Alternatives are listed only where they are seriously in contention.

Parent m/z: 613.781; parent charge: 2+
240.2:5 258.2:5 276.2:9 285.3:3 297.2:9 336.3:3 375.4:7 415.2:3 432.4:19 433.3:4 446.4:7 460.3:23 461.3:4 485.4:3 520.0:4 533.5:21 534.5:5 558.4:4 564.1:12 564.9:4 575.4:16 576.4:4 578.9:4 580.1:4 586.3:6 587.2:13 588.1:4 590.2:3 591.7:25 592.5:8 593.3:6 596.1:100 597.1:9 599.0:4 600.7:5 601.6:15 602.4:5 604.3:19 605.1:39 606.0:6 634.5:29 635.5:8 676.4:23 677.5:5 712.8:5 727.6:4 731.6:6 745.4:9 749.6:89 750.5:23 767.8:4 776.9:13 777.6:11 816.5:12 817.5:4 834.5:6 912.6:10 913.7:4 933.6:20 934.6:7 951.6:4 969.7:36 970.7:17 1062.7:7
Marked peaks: y2 +EK 276.2 | y3 +V 375.4 | y4 +A 446.4 | y5 +S 533.5 | y6 +T 634.5 | y7 +D 749.6 | y8 +Y 912.6 | y9 +G 969.7 | y9++ 485.4 | y7-H2O 731.6 | b2-H2O 240.2 | b3-H2O 297.2 | b4-H2O 460.3 | b5-H2O 575.4 | b6-H2O 676.4 | b8-H2O 834.5 | b9-H2O 933.6 | b10-H2O 1062.7 | p-H2O++ 605.1 | y5 M+1 534.5 | y6 M+1 635.5 | y7 M+1 750.5 | y8 M+1 913.7 | y9 M+1 970.7
Top hit: EQGYDTSAVEK
Certainty: 99%
Calculated mass: 1225.5463 Da | Bonds covered: 8 of 10 | Protein match: Lipocalin/cytosolic fatty-acid binding domain-containing protein (SELMODRAFT_272172, D8T5U1) | Position in protein: 158-168 | Precursor neutral mass: 1225.547 Da | Order taken from the database: E1-Q2, E10-K11

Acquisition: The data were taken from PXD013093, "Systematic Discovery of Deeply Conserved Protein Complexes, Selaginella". The sample material stems from Selaginella moellendorffii. Sample conditions: run type: fraction series; material: green tissue; extract: native protein extract, size exclusion chromatography; fraction: SEC fraction 20. Digestion was done with trypsin. MS instrument: Orbitrap Fusion Lumos. Fragments were measured at unit resolution, so match them within 0.5 m/z.